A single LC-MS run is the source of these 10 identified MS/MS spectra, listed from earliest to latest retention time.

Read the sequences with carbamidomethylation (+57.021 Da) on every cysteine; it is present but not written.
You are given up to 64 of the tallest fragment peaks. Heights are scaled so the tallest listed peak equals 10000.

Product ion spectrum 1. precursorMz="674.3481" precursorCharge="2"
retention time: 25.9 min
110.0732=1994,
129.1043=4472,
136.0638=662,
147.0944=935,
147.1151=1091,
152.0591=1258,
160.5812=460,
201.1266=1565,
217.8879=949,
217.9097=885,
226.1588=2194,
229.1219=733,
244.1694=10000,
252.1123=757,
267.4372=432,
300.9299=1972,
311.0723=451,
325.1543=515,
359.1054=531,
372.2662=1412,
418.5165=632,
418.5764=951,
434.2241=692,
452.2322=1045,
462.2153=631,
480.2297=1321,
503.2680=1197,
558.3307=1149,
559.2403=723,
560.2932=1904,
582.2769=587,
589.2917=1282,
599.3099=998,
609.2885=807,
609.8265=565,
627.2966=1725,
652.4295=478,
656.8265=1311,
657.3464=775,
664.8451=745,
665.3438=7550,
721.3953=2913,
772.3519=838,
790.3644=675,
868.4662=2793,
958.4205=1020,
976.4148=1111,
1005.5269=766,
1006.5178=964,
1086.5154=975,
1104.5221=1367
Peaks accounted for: 110.07 imm H; 129.10 y(1)-H2O; 147.12 y(1); 201.13 a(2); 226.16 y(2)-H2O; 229.12 b(2); 244.17 y(2); 252.11 int(NH); 325.15 b(3)-H2O; 372.27 y(3); 452.23 a(4); 462.22 b(4)-H2O; 480.23 b(4); 503.27 y(8)++; 558.33 y(5); 560.29 y(9)++; 609.29 b(5)-H2O; 609.83 y(10)++; 627.30 b(5); 665.34 parent-H2O++; 721.40 y(6); 772.35 b(6)-H2O; 790.36 b(6); 868.47 y(7); 958.42 b(8)-H2O; 976.41 b(8); 1005.53 y(8); 1086.52 b(9)-H2O; 1104.52 b(9)
Rank 1: EVNHFYGEKPK [high]

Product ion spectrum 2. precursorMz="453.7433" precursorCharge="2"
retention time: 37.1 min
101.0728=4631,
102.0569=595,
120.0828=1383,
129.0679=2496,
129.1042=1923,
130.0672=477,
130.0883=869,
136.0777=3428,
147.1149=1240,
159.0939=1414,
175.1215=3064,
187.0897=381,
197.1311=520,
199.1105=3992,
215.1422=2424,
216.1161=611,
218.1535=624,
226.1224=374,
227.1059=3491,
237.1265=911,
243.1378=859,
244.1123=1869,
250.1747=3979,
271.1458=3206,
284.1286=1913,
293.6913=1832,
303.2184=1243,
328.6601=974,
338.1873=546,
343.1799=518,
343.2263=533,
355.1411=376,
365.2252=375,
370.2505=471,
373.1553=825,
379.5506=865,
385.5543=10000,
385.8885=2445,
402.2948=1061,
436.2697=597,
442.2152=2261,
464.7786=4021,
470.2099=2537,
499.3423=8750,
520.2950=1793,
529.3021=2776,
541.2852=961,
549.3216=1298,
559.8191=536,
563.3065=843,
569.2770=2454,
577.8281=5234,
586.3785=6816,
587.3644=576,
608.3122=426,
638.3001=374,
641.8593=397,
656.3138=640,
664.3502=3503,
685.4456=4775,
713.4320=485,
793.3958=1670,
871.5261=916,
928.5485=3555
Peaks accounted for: 101.07 imm Q; 102.06 imm E; 120.08 imm F; 175.12 y(1); 215.14 a(2); 243.14 b(2); 549.32 y(4); 664.35 y(5); 793.40 y(6)
Rank 1: LEDFVQR [fairly high]

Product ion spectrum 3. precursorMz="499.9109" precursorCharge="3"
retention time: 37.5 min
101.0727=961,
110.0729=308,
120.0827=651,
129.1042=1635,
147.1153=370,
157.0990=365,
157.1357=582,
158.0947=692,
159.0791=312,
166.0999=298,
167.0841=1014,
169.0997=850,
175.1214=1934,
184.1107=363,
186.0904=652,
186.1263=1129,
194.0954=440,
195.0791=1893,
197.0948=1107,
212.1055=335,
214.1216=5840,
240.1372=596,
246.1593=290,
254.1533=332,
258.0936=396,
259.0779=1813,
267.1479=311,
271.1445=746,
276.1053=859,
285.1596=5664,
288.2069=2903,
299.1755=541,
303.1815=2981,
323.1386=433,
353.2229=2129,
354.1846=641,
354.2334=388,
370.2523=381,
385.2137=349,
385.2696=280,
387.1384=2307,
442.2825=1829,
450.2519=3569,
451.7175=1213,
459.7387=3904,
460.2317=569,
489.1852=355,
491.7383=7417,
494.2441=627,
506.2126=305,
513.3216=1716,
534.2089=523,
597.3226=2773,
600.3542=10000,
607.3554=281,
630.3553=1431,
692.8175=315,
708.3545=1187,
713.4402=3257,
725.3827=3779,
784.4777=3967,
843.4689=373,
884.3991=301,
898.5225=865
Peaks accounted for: 120.08 imm F; 158.09 y(1)-NH3; 175.12 y(1); 494.24 y(4); 692.82 y(11)++; 884.40 y(7)
Rank 1: INEEKENFGFDR [fairly high]

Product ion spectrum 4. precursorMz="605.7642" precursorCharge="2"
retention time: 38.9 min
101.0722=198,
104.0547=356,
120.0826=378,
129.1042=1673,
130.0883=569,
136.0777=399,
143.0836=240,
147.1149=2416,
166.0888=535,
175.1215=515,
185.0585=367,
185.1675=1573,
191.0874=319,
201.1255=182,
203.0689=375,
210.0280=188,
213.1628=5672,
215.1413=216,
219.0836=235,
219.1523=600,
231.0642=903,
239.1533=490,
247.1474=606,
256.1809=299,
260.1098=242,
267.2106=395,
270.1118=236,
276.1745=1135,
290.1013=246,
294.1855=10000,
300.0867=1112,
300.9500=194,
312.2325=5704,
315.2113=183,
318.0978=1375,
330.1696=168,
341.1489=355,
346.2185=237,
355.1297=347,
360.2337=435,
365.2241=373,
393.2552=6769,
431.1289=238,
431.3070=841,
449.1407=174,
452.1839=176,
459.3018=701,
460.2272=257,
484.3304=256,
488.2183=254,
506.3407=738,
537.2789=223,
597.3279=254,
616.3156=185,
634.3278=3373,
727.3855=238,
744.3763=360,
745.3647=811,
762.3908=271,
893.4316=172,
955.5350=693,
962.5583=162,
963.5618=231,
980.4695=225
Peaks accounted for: 101.07 imm Q; 104.05 imm M; 120.08 imm F; 129.10 y(1)-H2O; 130.09 y(1)-NH3; 147.11 y(1); 191.09 int(SM-CO); 203.07 a(2); 219.08 int(SM); 231.06 b(2); 260.11 int(MQ); 270.11 int(PGD); 276.17 y(2)-H2O; 290.10 a(3); 294.19 y(2); 300.09 b(3)-H2O; 318.10 b(3); 341.15 int(PGDA); 365.22 y(3); 431.13 b(4)-H2O; 449.14 b(4); 488.22 int(PGDAF); 537.28 y(5); 616.32 y(6)-H2O; 634.33 y(6); 744.38 y(7)-H2O; 745.36 y(7)-NH3; 762.39 y(7); 893.43 y(8); 980.47 y(9)
Rank 1: DDSMQPGDAFK [high]

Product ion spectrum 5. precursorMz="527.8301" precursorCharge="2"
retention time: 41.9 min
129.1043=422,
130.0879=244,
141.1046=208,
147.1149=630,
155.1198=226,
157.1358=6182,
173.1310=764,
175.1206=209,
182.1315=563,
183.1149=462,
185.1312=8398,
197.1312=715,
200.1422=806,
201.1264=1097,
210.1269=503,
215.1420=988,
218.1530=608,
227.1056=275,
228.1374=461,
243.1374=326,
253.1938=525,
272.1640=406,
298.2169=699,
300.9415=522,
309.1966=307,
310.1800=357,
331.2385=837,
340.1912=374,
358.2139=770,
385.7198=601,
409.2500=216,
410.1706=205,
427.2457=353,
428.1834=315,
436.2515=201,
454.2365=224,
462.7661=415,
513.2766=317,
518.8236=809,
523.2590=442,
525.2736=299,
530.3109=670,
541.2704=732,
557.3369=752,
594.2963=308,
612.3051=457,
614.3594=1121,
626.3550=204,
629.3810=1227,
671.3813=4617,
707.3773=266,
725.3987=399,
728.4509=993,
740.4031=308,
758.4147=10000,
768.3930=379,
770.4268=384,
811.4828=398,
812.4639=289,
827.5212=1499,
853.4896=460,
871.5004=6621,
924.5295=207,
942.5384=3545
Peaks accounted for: 175.12 y(1); 200.14 a(2); 210.13 b(2)-H2O; 228.14 b(2); 309.20 b(3)-H2O; 310.18 b(3)-NH3; 409.25 b(4)-NH3; 518.82 parent-H2O++; 530.31 y(4); 629.38 y(5); 728.45 y(6); 827.52 y(7)
Rank 1: QVVVVNLQR [fairly high]
Probable second peptide in the scan: IALSGGPELAK (2+), giving 147.11 y(1); 185.13 b(2); 218.15 y(2); 298.22 b(3); 331.24 y(3); 557.34 y(5); 614.36 y(6); 671.38 y(7); 758.41 y(8); 871.50 y(9); 942.54 y(10)

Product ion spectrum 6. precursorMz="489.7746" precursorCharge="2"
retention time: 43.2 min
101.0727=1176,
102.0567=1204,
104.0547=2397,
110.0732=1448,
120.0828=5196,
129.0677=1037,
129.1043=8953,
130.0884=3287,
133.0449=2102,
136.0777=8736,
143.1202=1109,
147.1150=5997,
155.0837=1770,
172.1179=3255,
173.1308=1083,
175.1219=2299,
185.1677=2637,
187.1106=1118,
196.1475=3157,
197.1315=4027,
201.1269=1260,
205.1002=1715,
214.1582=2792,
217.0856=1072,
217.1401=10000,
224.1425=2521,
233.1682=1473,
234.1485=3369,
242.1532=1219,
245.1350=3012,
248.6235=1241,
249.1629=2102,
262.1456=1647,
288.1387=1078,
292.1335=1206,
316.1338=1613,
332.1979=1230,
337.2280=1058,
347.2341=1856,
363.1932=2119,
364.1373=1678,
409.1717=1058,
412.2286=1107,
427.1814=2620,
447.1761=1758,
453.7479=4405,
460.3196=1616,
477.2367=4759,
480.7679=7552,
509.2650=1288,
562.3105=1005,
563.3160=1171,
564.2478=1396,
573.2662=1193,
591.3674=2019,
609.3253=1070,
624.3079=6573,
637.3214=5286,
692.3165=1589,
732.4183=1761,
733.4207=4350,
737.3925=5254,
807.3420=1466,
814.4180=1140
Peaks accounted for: 101.07 a(1); 120.08 imm F; 129.10 y(1)-H2O; 130.09 y(1)-NH3; 147.12 y(1); 214.16 a(2); 224.14 b(2)-H2O; 242.15 b(2); 262.15 y(2); 337.23 b(3)-H2O; 363.19 y(3); 477.24 y(4); 480.77 parent-H2O++; 624.31 y(5); 737.39 y(6); 814.42 b(7)-H2O
Rank 1: QLLFNTDK [high]

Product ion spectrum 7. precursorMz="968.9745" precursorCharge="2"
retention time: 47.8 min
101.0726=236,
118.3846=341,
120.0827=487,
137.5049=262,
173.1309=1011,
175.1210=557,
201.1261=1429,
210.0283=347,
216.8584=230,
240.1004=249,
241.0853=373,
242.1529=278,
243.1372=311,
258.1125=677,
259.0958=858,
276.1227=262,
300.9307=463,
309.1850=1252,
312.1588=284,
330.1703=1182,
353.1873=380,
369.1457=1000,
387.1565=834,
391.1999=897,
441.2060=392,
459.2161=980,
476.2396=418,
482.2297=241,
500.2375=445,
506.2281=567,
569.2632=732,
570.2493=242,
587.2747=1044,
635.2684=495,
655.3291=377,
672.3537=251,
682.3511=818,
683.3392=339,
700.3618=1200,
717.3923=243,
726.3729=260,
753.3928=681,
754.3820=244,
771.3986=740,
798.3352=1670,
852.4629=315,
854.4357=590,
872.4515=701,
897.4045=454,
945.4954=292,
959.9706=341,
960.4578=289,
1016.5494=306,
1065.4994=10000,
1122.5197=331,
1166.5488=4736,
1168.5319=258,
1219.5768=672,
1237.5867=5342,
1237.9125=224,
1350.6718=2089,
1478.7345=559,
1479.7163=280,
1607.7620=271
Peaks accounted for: 101.07 imm Q; 173.13 a(2); 175.12 y(1); 201.13 b(2); 240.10 int(EQ-H2O); 241.09 int(EE-H2O); 242.15 int(QL); 243.14 int(LE); 258.11 int(EQ); 259.10 int(EE); 312.16 b(3)-H2O; 330.17 b(3); 369.15 int(EEQ-H2O); 387.16 int(EEQ); 391.20 y(3); 441.21 b(4)-H2O; 459.22 b(4); 506.23 y(4); 569.26 b(5)-H2O; 570.25 b(5)-NH3; 587.27 b(5); 635.27 y(5); 682.35 b(6)-H2O; 683.34 b(6)-NH3; 700.36 b(6); 753.39 b(7)-H2O; 771.40 b(7); 798.34 y(6); 854.44 b(8)-H2O; 872.45 b(8); 897.40 y(7); 959.97 parent-H2O++; 960.46 parent-NH3++; 1065.50 y(9); 1166.55 y(10); 1219.58 y(11)-H2O; 1237.59 y(11); 1350.67 y(12); 1478.73 y(13)
Rank 1: SLEEQLATPAVYEDSER [high]

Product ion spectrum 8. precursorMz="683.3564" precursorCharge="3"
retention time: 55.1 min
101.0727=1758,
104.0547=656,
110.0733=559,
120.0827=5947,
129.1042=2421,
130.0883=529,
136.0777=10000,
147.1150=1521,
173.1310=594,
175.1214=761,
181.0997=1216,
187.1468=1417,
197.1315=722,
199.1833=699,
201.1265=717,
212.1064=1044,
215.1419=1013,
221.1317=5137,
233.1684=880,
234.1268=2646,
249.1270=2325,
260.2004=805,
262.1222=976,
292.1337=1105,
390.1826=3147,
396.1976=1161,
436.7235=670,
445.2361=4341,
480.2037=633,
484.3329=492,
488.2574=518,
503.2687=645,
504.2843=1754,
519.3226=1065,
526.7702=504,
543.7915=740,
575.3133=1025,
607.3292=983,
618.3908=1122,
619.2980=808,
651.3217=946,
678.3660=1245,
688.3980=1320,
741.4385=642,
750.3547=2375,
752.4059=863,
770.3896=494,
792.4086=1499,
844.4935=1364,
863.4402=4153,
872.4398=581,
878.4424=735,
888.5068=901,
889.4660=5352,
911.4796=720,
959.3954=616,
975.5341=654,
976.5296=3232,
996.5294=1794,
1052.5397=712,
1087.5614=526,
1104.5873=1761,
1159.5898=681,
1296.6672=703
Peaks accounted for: 101.07 imm Q; 120.08 imm F; 129.10 y(1)-H2O; 130.09 y(1)-NH3; 136.08 imm Y; 147.12 y(1); 212.11 int(PN); 221.13 a(2); 249.13 b(2); 396.20 b(3); 436.72 y(8)-NH3++; 445.24 y(8)++; 488.26 int(KDPF); 526.77 y(9)++; 607.33 y(5); 619.30 int(PFYPN); 678.37 y(6); 752.41 b(6); 770.39 y(13)++; 792.41 y(7); 872.44 y(8)-NH3; 889.47 y(8); 996.53 b(8); 1052.54 y(9); 1159.59 b(9); 1296.67 y(11)
Rank 1: TFFIKDPFYPNAGQQFK [high]
Probable second peptide in the scan: YQEAQHSDIMGVLAEDIK (3+), giving 260.20 y(2); 292.13 b(2); 575.31 y(5); 688.40 y(6); 844.49 y(8); 959.40 b(8); 975.53 y(9)

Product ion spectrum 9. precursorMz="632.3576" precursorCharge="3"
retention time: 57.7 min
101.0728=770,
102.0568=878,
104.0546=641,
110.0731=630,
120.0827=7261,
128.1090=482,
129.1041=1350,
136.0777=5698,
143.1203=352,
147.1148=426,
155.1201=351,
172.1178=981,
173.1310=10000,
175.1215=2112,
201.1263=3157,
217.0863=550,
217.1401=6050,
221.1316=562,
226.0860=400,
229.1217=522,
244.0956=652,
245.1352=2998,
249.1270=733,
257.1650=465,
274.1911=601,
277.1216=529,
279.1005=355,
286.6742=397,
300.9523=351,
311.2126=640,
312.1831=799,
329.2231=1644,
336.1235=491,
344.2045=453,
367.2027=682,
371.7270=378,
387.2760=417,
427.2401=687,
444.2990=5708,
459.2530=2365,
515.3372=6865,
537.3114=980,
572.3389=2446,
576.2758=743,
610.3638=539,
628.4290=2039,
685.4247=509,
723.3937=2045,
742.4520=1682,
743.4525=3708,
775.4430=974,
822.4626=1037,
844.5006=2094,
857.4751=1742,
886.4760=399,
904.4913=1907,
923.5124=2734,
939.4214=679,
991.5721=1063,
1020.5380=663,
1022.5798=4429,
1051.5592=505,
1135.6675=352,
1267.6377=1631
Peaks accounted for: 102.06 imm E; 120.08 imm F; 175.12 y(1); 257.17 y(2)-NH3; 274.19 y(2); 311.21 b(3)-H2O; 329.22 b(3); 387.28 y(3); 444.30 y(4); 515.34 y(5); 576.28 int(PTTFE); 610.36 b(6)-H2O; 628.43 y(6); 743.45 y(7); 775.44 b(7); 844.50 y(8); 886.48 b(8)-H2O; 904.49 b(8); 991.57 y(9); 1051.56 b(9); 1267.64 b(11)
Rank 1: KSIPTTFEFTDIAGIVR [high]

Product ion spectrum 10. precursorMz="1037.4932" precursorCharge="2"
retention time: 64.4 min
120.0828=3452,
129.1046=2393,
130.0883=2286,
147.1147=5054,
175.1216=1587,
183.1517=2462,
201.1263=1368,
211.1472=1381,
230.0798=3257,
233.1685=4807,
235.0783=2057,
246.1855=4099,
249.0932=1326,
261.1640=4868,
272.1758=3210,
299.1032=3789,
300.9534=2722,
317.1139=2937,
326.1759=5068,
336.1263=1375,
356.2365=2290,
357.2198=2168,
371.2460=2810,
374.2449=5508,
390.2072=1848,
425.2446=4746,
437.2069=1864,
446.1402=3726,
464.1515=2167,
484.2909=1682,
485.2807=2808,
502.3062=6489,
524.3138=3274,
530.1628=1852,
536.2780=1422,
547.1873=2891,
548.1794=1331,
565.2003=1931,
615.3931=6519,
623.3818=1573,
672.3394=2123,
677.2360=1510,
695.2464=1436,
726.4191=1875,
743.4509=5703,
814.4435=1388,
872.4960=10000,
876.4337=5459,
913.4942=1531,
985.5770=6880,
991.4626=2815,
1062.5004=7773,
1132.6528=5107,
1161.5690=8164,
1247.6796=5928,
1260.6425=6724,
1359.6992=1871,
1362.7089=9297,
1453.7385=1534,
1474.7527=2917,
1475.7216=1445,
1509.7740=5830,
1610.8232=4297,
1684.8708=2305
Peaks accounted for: 120.08 imm F; 129.10 y(1)-H2O; 130.09 y(1)-NH3; 147.11 y(1); 230.08 b(2); 235.08 int(SM(+15.99)); 246.19 y(2); 249.09 int(M(+15.99)T); 299.10 b(3)-H2O; 317.11 b(3); 336.13 int(SM(+15.99)T); 356.24 y(3)-H2O; 357.22 y(3)-NH3; 374.24 y(3); 446.14 b(4)-H2O; 464.15 b(4); 484.29 y(8)-H2O++; 485.28 y(4)-NH3; 502.31 y(4); 547.19 b(5)-H2O; 565.20 b(5); 615.39 y(5); 695.25 b(6)-NH3; 726.42 y(6)-NH3; 743.45 y(6); 872.50 y(7); 985.58 y(8); 1132.65 y(9); 1247.68 y(10); 1362.71 y(11); 1509.77 y(12); 1610.82 y(13)
Rank 1: DNSM(+15.99)TFDDFLEQLQQVK [high]
Probable second peptide in the scan: FLEPIDVVVADGFGEDVPR (2+), giving 175.12 y(1); 261.16 b(2); 272.18 y(2); 371.25 y(3); 390.21 b(3); 672.34 y(6); 814.44 b(7); 876.43 y(8); 991.46 y(9); 1062.50 y(10); 1161.57 y(11); 1260.64 y(12); 1684.87 y(16)

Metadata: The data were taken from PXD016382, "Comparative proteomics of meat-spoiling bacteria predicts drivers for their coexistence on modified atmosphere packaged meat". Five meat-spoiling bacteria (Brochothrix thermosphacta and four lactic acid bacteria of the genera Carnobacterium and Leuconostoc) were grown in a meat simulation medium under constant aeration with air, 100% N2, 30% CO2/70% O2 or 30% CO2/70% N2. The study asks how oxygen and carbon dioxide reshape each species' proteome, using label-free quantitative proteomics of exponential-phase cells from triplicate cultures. Conditions of this sample: material: bacterial cells; medium: meat simulation medium; time: exponential growth phase. Cleavage enzyme: trypsin. These are HCD spectra acquired on Q Exactive HF-X.